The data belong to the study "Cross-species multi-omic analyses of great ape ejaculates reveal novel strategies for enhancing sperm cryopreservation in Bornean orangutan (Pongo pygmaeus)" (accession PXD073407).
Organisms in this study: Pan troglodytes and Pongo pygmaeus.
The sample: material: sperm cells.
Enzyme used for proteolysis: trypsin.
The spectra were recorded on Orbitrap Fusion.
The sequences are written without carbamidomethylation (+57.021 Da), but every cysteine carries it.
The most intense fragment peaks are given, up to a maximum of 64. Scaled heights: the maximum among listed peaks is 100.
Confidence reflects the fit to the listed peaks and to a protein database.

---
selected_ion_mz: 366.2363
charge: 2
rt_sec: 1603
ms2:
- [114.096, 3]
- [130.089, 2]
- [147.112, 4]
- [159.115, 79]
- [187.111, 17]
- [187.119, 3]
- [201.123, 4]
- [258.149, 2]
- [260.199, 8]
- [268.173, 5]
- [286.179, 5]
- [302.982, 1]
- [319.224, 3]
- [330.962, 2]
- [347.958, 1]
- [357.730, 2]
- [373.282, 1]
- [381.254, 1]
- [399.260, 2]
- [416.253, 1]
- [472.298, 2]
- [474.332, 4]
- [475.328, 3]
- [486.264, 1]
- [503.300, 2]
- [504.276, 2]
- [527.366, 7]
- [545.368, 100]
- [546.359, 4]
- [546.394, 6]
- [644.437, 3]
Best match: SVATILK [0.99]
Share of listed intensity explained: 83%
Cleavages seen: 6 of 6
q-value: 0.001
Precursor neutral mass: 730.458 Da
Stretches of unproven order: none
What each peak is:
147.112  y1
260.199  y2
373.282  y3
474.332  y4
545.368  y5
644.437  y6
187.111  b2
258.149  b3
130.089  y1-NH3
527.366  y5-H2O
159.115  a2
357.730  parent-NH3²⁺
286.179  ATI internal
399.260  ATIL internal